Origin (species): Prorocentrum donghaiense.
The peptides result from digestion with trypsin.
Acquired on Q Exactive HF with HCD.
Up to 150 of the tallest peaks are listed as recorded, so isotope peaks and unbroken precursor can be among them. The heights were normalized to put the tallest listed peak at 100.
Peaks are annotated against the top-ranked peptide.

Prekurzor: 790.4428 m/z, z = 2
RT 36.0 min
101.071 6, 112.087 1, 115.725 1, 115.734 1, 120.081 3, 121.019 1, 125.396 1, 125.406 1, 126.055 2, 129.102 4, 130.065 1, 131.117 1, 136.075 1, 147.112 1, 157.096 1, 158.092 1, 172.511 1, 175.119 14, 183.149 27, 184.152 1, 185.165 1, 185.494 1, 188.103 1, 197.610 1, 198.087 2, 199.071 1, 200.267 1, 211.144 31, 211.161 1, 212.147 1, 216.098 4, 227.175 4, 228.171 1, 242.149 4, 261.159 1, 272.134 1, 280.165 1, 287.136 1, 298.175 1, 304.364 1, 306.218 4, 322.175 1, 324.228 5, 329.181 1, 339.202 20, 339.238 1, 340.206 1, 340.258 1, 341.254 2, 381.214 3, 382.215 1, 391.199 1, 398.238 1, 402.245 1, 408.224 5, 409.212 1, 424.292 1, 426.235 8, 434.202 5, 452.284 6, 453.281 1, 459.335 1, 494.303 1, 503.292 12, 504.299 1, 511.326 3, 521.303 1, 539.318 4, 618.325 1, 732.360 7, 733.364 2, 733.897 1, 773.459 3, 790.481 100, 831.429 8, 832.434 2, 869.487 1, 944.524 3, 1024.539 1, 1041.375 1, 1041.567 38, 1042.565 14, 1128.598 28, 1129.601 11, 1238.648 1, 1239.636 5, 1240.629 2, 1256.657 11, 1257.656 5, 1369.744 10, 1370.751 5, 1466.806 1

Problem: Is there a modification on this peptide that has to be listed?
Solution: None.

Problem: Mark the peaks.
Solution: 175.119 y1, 402.245 y3, 503.292 y4, 618.325 y5, 732.360 y6, 831.429 y7, 1041.567 y9, 1128.598 y10, 1256.657 y11, 1369.744 y12, 1466.806 y13, 733.897 y13++, 211.144 b2, 324.228 b3, 452.284 b4, 539.318 b5, 158.092 y1-NH3, 272.134 y2-NH3, 1024.539 y9-NH3, 1238.648 y11-H2O, 1239.636 y11-NH3, 306.218 b3-H2O, 521.303 b5-H2O, 183.149 a2, 424.292 a4, 511.326 a5, 188.103 int. QS-CO, 198.087 int. QS-H2O, 216.098 int. QS, 242.149 int. LQ, 280.165 int. SPI-H2O, 298.175 int. SPI, 329.181 int. LQS, 339.202 int. PLQ, 426.235 int. PLQS, 101.071 Imm-Q, 112.087 Imm-R-NH3, 184.152 a2 isotope, 212.147 b2 isotope, 340.206 int. PLQ isotope, 504.299 y4 isotope, 733.364 y6 isotope, 832.434 y7 isotope, 1042.565 y9 isotope, 1129.601 y10 isotope, 1240.629 y11-NH3 isotope, 1257.656 y11 isotope, 1370.751 y12 isotope

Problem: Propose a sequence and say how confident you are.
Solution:
- IPLQSPIVNDTLNR (prob. 0.99)

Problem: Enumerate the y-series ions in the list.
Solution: y1, y3, y4, y5, y6, y7, y9, y10, y11, y12 and y13.

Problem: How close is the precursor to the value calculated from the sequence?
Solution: Taking 790.4438 as the calculated m/z, the error equals -1.2 ppm.